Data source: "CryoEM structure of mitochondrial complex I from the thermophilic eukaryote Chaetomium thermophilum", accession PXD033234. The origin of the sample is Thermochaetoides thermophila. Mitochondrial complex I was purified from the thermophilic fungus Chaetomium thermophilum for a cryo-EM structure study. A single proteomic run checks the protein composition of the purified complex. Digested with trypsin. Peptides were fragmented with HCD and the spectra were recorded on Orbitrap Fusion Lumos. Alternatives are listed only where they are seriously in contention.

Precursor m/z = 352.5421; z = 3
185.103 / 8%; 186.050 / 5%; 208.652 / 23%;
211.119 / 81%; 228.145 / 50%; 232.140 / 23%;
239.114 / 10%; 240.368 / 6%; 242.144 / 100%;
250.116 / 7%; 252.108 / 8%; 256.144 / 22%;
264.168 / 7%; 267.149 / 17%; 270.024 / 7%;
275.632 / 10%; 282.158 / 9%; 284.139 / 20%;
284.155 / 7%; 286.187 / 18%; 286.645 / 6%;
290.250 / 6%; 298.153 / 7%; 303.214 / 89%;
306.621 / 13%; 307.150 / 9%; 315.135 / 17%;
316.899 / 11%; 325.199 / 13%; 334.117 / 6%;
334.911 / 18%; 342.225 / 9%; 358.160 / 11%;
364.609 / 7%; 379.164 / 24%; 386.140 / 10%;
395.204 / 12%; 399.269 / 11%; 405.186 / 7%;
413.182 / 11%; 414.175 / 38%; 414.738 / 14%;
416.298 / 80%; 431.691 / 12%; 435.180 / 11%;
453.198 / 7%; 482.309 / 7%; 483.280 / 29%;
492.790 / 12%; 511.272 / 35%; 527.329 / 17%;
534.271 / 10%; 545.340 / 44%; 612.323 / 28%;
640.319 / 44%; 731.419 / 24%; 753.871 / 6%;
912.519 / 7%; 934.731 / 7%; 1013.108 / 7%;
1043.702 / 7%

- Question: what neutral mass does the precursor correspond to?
  Applying (m/z − 1.00728) × 3 yields 1054.604 Da.

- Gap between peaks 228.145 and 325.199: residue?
  Spacing 97.054 -> proline (P), residue mass 97.053.

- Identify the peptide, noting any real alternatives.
  ARPWELKR
Match probability: 99%

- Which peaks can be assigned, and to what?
  y2: 303.214
y3: 416.298
y3²⁺: 208.652
y4: 545.340
y5: 731.419
y6²⁺: 414.738
y7²⁺: 492.790
b2: 228.145
b3: 325.199
b4: 511.272
b4²⁺: 256.144
b5: 640.319
y2-NH3: 286.187
y3-NH3: 399.269
y4-H2O: 527.329
y4-H2O²⁺: 264.168
b2-NH3: 211.119
a4: 483.280
a5: 612.323
internal PW: 284.139
internal PWE: 413.182

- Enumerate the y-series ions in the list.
  y2, y3, y4, y5, y6 and y7.